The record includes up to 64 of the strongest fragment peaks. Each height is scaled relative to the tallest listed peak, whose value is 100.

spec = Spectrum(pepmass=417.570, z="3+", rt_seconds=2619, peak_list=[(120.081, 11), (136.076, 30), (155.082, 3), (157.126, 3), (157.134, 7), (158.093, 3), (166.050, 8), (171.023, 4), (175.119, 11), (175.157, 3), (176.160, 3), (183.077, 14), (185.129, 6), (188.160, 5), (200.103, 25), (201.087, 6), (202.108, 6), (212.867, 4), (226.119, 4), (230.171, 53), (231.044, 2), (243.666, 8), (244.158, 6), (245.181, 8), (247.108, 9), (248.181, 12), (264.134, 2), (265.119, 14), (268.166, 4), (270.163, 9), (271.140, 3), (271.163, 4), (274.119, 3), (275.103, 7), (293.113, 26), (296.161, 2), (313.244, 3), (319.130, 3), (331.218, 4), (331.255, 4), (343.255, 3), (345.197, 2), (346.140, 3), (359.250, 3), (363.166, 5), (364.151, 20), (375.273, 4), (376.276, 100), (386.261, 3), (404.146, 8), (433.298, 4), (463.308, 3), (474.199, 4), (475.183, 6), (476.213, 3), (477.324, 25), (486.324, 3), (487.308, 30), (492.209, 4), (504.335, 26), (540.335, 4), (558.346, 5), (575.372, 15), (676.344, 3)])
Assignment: AQYEALAQK[+229.1629]
Confidence: 99%
Not ruled out: none
Mods: a TMT 6/10/11-plex tag on K9; Calculated monoisotopic mass: 1249.6869 Da; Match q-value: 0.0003; From protein: Keratin, type I cytoskeletal 18 (Krt18, P05784)
Fragment ions:
imm(Y)	136.08
int AL-CO	157.13
b2-NH3	183.08
int AL	185.13
b2	200.10
int EA	201.09
whole tag	230.17
y2-NH3²⁺	244.16
int YE-CO	265.12
int YE-H2O	275.10
int YE	293.11
b3-NH3	346.14
y1-NH3	359.25
b3	363.17
int YEA	364.15
y1	376.28
b4-H2O	474.20
b4-NH3	475.18
y2-H2O	486.32
y2-NH3	487.31
b4	492.21
y2	504.34
y3-NH3	558.35
y3	575.37

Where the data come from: Sampled organism(s): Mus musculus. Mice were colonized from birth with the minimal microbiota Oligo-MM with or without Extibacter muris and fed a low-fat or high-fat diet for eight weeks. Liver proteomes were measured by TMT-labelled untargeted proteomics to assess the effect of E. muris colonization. Liver lysed in urea/CHAPS buffer, desalted, TMT-10-plex labelled; nano-UPLC (C18, 150 min gradient) on Q Exactive HF; search against mouse UniProt in ProteomeDiscoverer 2.2. Experimental condition: material: liver. Proteins were proteolysed with trypsin. Measured on Q Exactive HF.